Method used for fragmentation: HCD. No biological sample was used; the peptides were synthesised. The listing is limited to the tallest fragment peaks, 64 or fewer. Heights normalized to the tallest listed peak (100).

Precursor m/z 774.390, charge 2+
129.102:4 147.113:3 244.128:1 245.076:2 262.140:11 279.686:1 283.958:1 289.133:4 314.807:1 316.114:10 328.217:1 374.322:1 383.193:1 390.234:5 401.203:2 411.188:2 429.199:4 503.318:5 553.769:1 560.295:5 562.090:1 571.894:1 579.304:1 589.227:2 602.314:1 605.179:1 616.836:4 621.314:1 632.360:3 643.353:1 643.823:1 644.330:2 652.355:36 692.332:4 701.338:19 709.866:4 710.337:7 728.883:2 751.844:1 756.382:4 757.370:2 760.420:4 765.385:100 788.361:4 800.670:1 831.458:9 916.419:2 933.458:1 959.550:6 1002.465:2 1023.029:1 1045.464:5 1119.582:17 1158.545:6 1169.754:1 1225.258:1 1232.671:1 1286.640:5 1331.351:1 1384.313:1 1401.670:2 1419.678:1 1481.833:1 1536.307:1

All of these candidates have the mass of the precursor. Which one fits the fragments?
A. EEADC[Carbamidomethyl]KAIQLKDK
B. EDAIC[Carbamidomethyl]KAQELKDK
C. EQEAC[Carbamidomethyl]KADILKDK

B

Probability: 99%
Ions assigned:
y1-H2O+	129.102
y1+	147.113
y2-H2O+	244.128
b2+	245.076
y2+	262.140
int. C[Carbamidomethyl]K	289.133
b3+	316.114
y3+	390.234
a4+	401.203
b4-H2O+	411.188
b4+	429.199
y4+	503.318
y9++	560.295
b5+	589.227
y10++	616.836
y5+	632.360
y11-H2O++	643.353
b11++	643.823
y11++	652.355
b12-H2O++	692.332
b12++	701.338
y12++	709.866
y6+	760.420
p-H2O++	765.385
b7+	788.361
y7+	831.458
b8+	916.419
y8+	959.550
b9+	1045.464
y9+	1119.582
b10+	1158.545
y10+	1232.671
b11+	1286.640
b12+	1401.670